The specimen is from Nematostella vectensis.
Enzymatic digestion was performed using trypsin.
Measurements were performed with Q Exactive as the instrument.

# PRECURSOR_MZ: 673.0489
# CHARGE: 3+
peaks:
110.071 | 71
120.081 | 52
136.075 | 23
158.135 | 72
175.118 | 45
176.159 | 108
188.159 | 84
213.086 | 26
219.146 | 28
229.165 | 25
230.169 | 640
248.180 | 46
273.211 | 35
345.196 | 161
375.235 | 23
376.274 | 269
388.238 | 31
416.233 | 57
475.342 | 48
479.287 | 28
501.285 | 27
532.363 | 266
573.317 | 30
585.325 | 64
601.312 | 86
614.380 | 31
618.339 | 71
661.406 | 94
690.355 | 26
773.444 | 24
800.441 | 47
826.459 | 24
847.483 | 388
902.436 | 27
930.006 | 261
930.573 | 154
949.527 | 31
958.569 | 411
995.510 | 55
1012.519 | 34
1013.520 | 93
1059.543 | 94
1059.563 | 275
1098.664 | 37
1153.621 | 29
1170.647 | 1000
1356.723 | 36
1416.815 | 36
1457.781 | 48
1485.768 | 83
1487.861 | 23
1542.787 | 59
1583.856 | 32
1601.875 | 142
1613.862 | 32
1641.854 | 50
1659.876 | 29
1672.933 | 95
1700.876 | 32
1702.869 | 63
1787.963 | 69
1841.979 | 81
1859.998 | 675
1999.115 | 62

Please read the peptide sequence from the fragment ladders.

Precursor m/z 673.0489, charge 3+, neutral mass 2016.125 Da.

Take water plus a proton (19.018) as the start and read the y series from the C-terminus:
y1 376.274: +357.256 = K(+229.16)
y2 475.342: +99.068 = V
y3 532.363: +57.021 = G
y4 661.406: +129.043 = E
y5 847.483: +186.077 = W
y7 1059.563: +212.080 = possibly D + P
y8 1416.815: +357.252 = K(+229.16)
y9 1487.861: +71.046 = A
y11 1672.933: +185.072 = possibly A + N, or G + Q
From the final y ion to the whole peptide (MH+): 344.20 = D with the terminal +229.16

The b series is read from the N-terminus and starts from a proton (1.007):
b1 345.196: +344.189 = D with the terminal +229.16
b2 416.233: +71.037 = A
b4 601.312: +185.079 = possibly A + N, or G + Q
b5 958.569: +357.257 = K(+229.16)
b7 1170.647: +212.078 = possibly D + P
b8 1356.723: +186.076 = W
b9 1485.768: +129.045 = E
b10 1542.787: +57.019 = G
b11 1641.854: +99.067 = V
Subtract the last b ion from the whole peptide (MH+, less water): 357.27 = K(+229.16)

Joining the ladders at b 416.233 and y 1487.861: 114.05 = N

Sequence with mass gaps: (tmt)-DANAK(tmt)<212.078>WEGVK(tmt).

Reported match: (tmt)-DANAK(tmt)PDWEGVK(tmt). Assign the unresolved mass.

212.078 = PD (calculated 212.080)
The whole peptide comes to 2016.125 Da, against 2016.125 measured.

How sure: 0.99
Annotated peaks:
mz,ion
1170.647,b7
230.169,whole tag
958.569,b5
847.483,y5
1059.563,y7
376.274,y1
532.363,y3
345.196,b1
930.573,a5
1672.933,y11
661.406,y4
601.312,b4
1485.768,b9
1542.787,b10
416.233,b2
1641.854,b11
475.342,y2
1457.781,a9
1416.815,y8
1356.723,b8
1613.862,a11
614.380,ANAK(tmt) internal
388.238,a2
573.317,a4
1153.621,b7-17
213.086,PD internal
1487.861,y9